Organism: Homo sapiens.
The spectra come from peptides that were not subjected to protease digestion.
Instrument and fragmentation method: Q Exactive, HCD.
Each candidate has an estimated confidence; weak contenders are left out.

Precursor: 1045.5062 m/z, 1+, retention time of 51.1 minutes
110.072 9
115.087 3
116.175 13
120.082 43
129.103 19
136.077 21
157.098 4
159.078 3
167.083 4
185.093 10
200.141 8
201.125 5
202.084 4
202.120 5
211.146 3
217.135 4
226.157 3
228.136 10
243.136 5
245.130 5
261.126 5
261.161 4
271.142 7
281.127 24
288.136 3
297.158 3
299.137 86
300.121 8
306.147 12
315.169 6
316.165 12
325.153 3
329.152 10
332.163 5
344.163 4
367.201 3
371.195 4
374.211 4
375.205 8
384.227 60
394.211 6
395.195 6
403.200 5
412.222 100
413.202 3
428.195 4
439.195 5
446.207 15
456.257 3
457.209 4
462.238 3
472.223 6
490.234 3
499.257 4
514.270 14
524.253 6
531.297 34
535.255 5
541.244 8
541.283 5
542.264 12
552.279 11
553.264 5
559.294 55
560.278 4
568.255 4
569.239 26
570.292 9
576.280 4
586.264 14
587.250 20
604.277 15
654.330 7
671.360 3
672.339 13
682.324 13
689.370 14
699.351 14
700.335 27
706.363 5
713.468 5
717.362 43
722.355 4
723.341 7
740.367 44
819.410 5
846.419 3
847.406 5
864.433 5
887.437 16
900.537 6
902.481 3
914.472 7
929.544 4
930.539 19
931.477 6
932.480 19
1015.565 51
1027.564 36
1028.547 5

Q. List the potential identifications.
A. {"SAFPSNIFY": "confident"}

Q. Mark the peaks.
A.
- 412.222: internal-PSNI
- 299.137: internal-PSN
- 559.294: internal-PSNIF
- 740.367: y(6)+
- 120.082: immonium F
- 717.362: b(7)+
- 700.335: b(7)-NH3+
- 281.127: internal-PSN-H2O
- 136.077: immonium Y
- 587.250: b(6)-NH3+
- 887.437: y(7)+
- 604.277: b(6)+
- 446.207: internal-FPSN
- 699.351: b(7)-H2O+
- 689.370: a(7)+
- 586.264: b(6)-H2O+
- 306.147: b(3)+
- 329.152: y(2)+
- 375.205: a(4)+
- 723.341: y(6)-NH3+
- 472.223: b(5)-H2O+
- 315.169: internal-SNI
- 403.200: b(4)+
- 864.433: b(8)+
- 847.406: b(8)-NH3+
- 332.163: internal-FPS
- 722.355: y(6)-H2O+
- 576.280: a(6)+
- 297.158: internal-SNI-H2O
- 159.078: b(2)+
- 462.238: a(5)+
- 846.419: b(8)-H2O+
- 490.234: b(5)+

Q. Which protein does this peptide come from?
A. Regulator of nonsense transcripts 1 (UPF1, Q92900), residues 720 to 728.

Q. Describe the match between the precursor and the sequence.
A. Expected m/z 1045.4989; deviation +7.0 ppm.

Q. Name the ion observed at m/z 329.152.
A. The peak at m/z 329.152 comes from y(2)+, that is, the last 2 residues (FY), charge 1+.